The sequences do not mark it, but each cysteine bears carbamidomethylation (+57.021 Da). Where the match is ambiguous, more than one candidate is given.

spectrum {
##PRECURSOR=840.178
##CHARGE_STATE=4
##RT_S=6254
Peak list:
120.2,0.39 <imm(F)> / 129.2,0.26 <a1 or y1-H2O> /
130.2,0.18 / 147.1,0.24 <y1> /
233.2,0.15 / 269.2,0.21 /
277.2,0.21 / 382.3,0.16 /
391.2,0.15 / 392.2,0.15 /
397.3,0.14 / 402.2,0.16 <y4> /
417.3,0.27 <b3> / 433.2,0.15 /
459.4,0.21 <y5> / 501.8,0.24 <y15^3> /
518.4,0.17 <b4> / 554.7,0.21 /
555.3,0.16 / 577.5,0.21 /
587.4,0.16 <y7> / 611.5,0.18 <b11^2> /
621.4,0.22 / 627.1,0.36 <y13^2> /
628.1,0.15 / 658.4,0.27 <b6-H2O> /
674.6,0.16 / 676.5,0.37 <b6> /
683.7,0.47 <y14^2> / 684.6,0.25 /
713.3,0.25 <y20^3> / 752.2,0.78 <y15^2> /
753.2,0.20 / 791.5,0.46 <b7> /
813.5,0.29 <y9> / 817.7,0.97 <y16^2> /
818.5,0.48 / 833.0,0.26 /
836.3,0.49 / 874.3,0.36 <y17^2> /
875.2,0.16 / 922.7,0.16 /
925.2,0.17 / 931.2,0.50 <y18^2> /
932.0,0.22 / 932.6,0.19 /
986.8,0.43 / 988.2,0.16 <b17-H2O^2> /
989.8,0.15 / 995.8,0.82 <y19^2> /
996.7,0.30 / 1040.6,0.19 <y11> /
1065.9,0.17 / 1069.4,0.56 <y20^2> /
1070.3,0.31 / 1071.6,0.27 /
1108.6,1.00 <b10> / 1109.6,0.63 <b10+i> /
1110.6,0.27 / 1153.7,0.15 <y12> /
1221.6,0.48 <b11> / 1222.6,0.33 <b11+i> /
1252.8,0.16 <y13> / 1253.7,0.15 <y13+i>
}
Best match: RFITSADSDDLFENIMHLVLARPEGAGPGTK 99%
Modifications: none
Matched intensity: 63%
Bonds covered: 20 of 30
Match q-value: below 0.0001
Protein: Broad-specificity linear acyl-CoA dehydrogenase FadE5 (fadE5, Q3L887)
Position in protein: 195-225
Precursor neutral mass: 3356.683 Da
Order taken from the database: R1-I3, S5-A6, S8-D10, A21-R22, P23-E24, G25-A26, P28-T30

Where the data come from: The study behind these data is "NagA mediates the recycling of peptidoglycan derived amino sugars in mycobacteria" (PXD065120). Sample: Mycolicibacterium smegmatis. The digest was prepared with trypsin. The instrument in this experiment was Orbitrap Fusion. The fragment scans are low resolution (about ±0.5 m/z).